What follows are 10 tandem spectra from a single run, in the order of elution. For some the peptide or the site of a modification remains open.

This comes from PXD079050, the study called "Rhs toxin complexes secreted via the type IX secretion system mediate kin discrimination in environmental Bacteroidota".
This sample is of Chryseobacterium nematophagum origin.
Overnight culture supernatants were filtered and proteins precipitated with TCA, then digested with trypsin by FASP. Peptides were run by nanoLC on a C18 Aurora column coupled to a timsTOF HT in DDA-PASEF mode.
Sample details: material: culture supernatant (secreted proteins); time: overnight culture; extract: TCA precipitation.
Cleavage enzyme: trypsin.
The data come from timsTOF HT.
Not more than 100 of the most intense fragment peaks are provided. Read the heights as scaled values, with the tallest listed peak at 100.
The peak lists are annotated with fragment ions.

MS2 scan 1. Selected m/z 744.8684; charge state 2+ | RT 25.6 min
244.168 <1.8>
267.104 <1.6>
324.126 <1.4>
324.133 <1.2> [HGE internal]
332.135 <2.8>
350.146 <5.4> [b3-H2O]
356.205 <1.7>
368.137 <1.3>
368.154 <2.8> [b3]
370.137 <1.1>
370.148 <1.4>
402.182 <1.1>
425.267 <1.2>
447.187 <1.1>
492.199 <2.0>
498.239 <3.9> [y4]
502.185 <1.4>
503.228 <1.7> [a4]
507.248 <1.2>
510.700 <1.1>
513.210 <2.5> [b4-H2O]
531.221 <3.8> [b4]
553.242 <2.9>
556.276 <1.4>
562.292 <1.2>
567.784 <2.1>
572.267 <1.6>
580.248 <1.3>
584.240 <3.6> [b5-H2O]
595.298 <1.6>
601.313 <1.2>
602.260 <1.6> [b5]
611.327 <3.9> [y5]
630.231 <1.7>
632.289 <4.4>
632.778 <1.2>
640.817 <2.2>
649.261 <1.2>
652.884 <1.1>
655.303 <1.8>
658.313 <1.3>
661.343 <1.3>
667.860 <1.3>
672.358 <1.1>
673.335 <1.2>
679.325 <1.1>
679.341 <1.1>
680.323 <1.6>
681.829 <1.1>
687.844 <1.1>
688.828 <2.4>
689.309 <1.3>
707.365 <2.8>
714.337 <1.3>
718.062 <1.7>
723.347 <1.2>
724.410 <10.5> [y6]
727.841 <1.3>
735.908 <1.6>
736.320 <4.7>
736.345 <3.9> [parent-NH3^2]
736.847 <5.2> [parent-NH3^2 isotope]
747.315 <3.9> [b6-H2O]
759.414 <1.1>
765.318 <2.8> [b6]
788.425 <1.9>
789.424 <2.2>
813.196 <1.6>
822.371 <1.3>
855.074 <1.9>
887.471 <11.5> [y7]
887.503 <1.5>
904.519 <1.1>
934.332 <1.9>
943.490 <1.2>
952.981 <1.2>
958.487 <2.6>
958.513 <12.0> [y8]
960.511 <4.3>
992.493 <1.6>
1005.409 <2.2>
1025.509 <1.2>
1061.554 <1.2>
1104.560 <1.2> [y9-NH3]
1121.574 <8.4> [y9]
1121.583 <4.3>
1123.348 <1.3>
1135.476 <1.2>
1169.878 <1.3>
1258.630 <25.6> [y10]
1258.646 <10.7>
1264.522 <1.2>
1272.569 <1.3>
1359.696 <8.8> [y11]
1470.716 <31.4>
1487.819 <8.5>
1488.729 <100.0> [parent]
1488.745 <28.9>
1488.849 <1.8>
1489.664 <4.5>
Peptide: ETHYAYILHGER - confident, 99%
Modifications: none
Formula: C67H97N19O20
Share of listed intensity explained: 52%
Source protein: Oxidoreductase (D1632_16710, A0A3M7L910)
Protein's organism: Chryseobacterium nematophagum

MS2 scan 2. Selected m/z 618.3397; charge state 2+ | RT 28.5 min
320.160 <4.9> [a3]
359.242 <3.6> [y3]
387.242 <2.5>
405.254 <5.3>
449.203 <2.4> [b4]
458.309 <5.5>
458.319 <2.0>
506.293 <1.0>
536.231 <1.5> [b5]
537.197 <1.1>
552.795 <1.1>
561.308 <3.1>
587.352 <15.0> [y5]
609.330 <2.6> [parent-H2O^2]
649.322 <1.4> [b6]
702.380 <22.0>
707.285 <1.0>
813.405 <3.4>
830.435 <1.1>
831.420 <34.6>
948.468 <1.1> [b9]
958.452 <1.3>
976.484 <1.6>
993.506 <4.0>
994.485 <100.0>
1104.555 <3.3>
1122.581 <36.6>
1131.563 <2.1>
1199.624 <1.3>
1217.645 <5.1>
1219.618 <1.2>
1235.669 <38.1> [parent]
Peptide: EAFTSILDAIR - probable, 90%
Modifications: none
Formula: C55H90N14O18
Share of listed intensity explained: 23%
Source protein: Glutamine synthetase type III (D1631_02470, A0A3M7TCB2)
Protein's organism: Chryseobacterium nematophagum

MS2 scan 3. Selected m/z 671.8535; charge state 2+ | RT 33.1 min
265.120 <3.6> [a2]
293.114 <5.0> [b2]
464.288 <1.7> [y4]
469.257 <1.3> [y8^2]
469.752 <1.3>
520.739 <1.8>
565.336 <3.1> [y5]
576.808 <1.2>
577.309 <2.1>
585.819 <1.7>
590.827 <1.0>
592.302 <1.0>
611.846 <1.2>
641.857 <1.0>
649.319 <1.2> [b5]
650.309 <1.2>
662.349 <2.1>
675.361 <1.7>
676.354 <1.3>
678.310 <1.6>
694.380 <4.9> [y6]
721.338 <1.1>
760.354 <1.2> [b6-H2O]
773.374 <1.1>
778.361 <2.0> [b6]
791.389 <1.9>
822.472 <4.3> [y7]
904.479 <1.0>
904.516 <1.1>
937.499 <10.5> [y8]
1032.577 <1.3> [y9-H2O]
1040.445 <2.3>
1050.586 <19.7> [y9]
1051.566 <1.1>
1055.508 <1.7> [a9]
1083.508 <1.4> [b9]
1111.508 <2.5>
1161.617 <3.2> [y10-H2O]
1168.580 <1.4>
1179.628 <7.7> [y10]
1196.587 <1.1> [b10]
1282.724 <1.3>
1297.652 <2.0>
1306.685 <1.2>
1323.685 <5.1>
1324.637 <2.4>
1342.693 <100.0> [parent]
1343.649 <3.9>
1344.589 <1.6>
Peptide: YEIDKETGFLK - confident, 99%
Modifications: none
Formula: C62H95N13O20
Share of listed intensity explained: 77%

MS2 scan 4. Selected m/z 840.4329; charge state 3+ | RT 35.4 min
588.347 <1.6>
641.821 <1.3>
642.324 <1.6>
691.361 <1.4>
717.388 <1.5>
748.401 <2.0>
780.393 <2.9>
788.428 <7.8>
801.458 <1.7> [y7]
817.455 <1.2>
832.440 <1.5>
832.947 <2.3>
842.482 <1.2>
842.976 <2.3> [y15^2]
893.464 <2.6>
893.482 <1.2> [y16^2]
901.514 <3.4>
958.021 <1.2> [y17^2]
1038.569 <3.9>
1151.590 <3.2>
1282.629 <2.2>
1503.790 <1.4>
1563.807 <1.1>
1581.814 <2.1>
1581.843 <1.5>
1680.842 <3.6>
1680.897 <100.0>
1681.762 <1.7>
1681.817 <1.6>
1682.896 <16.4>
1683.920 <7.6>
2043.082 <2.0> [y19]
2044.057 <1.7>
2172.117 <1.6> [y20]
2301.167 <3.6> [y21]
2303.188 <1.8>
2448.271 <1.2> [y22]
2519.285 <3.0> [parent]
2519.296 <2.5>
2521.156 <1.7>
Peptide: AFEEGAETLSKEQNAILAGRQEK - probable, 90%
Modifications: none
Formula: C107H175N31O39
Share of listed intensity explained: 9%
Source protein: TraR/DksA family transcriptional regulator (D1631_04570, A0A3M7TCP6)
Protein's organism: Chryseobacterium nematophagum

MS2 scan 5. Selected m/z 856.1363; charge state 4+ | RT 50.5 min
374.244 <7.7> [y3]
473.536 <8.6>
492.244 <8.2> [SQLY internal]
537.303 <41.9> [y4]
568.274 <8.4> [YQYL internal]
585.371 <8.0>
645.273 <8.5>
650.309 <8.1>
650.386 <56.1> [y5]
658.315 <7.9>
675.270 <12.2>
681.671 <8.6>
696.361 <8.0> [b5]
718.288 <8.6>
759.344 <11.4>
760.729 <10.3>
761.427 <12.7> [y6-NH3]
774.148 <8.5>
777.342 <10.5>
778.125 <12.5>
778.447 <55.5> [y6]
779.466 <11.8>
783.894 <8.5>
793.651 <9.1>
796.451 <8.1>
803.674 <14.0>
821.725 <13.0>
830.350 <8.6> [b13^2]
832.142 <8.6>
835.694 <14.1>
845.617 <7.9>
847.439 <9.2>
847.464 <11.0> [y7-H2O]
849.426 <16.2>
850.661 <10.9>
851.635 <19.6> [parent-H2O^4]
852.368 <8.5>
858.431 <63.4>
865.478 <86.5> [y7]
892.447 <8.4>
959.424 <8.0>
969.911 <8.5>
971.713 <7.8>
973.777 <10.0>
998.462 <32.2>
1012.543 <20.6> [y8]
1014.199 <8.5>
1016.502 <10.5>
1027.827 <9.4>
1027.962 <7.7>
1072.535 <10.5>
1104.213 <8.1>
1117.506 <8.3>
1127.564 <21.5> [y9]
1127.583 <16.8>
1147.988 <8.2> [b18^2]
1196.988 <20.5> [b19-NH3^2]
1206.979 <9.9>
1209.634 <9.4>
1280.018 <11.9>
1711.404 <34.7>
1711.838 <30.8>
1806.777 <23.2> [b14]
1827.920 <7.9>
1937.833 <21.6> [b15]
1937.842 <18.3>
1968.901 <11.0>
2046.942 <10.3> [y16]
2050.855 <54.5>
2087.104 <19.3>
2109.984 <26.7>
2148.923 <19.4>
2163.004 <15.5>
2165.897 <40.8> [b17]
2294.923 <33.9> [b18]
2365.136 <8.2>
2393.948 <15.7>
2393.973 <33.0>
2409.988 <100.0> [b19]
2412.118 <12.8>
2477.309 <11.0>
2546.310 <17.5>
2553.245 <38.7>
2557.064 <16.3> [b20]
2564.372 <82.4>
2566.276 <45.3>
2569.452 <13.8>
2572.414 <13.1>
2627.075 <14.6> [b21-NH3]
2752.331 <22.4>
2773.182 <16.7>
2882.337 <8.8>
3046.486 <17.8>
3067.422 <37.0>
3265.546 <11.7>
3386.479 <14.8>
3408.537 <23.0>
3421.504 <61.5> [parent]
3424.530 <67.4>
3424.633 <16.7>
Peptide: KYQYLYDDDNGFHFMNNEDFSQLYINK - confident, 99%
Modifications: none
Formula: C156H213N37O49S
Share of listed intensity explained: 36%
Source protein: Elongation factor P (efp, A0A3M7TFM6)
Protein's organism: Chryseobacterium nematophagum

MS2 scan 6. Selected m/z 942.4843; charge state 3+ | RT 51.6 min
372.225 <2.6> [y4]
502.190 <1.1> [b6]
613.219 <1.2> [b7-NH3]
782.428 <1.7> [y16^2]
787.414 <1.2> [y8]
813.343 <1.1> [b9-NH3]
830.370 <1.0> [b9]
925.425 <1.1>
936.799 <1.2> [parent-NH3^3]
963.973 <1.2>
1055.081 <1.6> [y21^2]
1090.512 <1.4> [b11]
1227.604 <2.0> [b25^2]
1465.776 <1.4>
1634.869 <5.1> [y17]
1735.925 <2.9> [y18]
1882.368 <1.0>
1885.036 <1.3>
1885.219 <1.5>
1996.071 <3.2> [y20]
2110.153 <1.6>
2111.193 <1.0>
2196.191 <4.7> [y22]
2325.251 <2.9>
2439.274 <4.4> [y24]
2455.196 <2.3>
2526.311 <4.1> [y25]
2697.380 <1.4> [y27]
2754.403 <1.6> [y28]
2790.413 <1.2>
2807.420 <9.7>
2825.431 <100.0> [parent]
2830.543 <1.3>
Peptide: AGGNSDQSLIFTAPHSGTALINGMLPAGK - probable, 90%
Modifications: none
Formula: C122H197N35O40S
Share of listed intensity explained: 84%
Source protein: D-alanyl-D-alanine carboxypeptidase/D-alanyl-D-alanine-endopeptidase (dacB, A0A3M7LA87)
Protein's organism: Chryseobacterium nematophagum

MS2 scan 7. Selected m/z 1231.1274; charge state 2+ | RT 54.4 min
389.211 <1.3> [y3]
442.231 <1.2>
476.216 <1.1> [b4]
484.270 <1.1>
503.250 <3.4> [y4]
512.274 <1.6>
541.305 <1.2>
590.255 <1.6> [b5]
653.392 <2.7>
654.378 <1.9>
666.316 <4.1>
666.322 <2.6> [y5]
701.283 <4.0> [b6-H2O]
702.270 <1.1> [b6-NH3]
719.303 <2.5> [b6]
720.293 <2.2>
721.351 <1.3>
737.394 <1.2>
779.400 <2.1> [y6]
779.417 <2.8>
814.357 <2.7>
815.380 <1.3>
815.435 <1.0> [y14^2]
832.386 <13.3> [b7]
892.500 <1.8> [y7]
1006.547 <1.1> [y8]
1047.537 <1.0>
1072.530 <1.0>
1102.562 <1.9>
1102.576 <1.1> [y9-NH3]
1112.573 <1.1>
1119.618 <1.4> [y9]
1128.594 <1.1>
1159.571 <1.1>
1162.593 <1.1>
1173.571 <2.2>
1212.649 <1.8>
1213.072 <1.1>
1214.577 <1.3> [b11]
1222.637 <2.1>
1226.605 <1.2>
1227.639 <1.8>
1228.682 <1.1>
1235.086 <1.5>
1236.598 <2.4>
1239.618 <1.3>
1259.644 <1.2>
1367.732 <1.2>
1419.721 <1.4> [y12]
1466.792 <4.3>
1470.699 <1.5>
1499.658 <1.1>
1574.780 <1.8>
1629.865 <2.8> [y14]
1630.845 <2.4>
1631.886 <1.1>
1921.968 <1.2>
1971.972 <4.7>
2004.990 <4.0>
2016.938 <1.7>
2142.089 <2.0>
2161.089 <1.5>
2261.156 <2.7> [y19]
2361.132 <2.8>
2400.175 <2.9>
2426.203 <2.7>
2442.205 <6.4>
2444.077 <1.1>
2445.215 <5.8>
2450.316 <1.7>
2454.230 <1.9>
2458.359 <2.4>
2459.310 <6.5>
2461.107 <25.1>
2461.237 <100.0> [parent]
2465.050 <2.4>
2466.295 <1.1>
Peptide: EAQFNELPIGDQLNIIYNNQK - confident, 99%
Modifications: none
Formula: C109H169N29O36
Share of listed intensity explained: 51%
Source protein: Uncharacterized protein (D1632_10610, A0A3M7LDB2)
Protein's organism: Chryseobacterium nematophagum

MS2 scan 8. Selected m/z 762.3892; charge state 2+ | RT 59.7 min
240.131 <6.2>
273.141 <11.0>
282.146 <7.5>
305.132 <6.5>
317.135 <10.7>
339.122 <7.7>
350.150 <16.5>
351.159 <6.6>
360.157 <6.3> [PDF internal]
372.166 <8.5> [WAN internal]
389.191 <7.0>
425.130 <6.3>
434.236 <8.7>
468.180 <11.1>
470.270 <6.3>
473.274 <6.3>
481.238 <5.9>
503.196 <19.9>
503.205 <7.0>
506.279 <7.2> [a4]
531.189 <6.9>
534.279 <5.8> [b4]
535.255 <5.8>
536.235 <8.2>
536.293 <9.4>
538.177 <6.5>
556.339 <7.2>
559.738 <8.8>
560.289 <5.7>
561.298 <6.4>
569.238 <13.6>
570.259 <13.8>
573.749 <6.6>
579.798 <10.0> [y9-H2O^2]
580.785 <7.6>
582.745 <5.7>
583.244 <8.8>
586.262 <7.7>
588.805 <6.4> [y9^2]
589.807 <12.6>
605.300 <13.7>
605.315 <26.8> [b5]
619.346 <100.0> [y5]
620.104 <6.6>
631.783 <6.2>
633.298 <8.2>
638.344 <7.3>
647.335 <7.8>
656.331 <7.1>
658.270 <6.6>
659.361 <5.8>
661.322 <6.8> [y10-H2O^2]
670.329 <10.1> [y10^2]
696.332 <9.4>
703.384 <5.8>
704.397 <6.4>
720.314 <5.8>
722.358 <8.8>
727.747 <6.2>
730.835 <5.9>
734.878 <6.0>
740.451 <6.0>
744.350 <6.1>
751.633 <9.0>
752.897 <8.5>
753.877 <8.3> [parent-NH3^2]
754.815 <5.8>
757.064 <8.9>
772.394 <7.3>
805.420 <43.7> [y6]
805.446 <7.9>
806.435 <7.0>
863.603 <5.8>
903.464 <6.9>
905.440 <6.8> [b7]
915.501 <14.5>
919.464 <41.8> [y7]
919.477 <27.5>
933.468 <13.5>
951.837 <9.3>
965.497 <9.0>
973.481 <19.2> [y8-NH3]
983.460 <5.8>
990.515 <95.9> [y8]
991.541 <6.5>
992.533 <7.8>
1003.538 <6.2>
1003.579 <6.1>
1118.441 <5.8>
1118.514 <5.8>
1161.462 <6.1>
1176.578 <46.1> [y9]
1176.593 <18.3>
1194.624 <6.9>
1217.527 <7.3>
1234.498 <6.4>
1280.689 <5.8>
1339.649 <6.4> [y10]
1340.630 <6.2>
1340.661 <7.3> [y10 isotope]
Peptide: LAYWANWPDFIK - confident, 99%
Modifications: none
Formula: C77H102N16O17
Share of listed intensity explained: 41%

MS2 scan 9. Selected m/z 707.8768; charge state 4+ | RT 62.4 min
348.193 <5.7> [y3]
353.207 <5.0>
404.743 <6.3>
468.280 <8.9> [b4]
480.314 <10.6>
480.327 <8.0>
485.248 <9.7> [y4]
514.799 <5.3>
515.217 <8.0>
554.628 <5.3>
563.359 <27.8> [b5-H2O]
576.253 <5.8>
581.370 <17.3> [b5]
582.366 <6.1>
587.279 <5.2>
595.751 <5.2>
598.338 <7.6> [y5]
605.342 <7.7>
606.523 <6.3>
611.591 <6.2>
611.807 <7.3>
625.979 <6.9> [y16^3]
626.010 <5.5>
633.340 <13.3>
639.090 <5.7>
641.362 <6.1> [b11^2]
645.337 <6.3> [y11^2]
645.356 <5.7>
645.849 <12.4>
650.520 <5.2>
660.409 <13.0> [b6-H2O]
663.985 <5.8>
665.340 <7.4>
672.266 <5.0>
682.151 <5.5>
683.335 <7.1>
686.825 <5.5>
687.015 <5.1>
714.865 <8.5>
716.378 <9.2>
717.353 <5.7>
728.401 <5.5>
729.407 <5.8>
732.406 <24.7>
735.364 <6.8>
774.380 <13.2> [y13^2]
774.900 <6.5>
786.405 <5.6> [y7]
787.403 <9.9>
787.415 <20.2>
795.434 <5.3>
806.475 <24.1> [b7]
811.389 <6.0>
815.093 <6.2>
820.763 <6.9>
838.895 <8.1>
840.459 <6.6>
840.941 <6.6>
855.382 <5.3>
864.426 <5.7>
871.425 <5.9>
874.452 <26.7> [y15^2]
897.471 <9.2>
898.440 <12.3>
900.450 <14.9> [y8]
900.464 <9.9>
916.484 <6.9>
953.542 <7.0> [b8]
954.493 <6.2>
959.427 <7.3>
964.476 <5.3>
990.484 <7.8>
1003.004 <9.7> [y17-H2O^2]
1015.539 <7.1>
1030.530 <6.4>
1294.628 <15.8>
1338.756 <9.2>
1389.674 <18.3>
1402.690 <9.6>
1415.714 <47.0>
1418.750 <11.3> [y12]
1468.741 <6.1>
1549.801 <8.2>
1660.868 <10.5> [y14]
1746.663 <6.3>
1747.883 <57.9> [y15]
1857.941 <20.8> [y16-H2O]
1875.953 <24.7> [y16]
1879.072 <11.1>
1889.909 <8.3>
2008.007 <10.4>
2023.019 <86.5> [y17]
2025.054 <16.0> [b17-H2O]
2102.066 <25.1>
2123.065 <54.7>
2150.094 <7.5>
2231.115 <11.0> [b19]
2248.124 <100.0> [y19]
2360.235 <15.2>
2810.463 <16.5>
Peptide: EKIPLPQFQSLEEYIINSTIHSNK - confident, 99%
Modifications: none
Formula: C128H202N32O40
Share of listed intensity explained: 44%
Source protein: ATP-grasp domain-containing protein (D1632_06535, A0A3M7L972)
Protein's organism: Chryseobacterium nematophagum

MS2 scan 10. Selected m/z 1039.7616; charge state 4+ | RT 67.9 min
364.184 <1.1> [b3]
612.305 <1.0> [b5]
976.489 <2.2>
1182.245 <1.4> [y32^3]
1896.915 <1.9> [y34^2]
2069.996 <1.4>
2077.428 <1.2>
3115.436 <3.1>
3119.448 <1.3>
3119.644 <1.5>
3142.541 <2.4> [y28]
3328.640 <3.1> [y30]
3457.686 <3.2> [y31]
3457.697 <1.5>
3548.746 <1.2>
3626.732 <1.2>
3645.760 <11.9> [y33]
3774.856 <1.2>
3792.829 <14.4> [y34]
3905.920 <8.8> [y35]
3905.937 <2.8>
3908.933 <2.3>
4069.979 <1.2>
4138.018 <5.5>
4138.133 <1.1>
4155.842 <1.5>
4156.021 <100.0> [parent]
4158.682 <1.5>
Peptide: SYLFTSESVSEGHPDKIADQISDALIDHFLAYDKESK - possible, 60%